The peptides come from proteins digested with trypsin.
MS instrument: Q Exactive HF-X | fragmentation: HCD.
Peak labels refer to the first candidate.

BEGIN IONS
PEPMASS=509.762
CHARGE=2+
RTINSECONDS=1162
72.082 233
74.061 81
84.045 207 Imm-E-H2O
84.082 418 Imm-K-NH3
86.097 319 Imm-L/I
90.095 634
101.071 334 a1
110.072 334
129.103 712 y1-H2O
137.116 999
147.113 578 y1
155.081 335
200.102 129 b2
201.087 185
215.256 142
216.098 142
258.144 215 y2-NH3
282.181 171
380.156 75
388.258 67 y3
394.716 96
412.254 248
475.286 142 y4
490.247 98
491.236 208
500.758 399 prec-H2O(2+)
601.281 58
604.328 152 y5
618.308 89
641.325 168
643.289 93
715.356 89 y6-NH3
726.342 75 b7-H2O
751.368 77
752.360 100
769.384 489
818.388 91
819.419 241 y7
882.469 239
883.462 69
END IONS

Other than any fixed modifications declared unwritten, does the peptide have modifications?
None to report.

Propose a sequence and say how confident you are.
QASQESLQK
Chance of being right: 0.99
Also possible: none close

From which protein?
Retroelement silencing factor 1 (Resf1, Q5DTW7), residues 1100 to 1108.